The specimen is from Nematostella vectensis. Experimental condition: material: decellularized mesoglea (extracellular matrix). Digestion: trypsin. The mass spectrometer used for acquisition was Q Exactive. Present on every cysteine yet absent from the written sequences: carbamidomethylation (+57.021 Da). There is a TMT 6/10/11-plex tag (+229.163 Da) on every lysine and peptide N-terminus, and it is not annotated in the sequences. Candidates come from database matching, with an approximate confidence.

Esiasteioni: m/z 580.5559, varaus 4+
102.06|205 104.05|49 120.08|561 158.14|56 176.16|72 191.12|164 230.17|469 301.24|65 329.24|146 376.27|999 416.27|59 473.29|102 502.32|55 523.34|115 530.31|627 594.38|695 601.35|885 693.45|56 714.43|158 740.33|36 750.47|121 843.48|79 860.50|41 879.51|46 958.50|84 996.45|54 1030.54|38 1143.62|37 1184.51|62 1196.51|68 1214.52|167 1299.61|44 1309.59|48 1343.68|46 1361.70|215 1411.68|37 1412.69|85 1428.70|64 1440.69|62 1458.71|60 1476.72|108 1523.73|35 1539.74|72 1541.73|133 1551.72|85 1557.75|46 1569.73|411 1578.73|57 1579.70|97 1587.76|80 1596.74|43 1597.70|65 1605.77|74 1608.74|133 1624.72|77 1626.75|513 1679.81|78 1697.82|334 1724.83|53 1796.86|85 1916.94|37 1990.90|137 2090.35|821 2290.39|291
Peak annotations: none made
Best hit: none found
Measured neutral mass: 2318.194 Da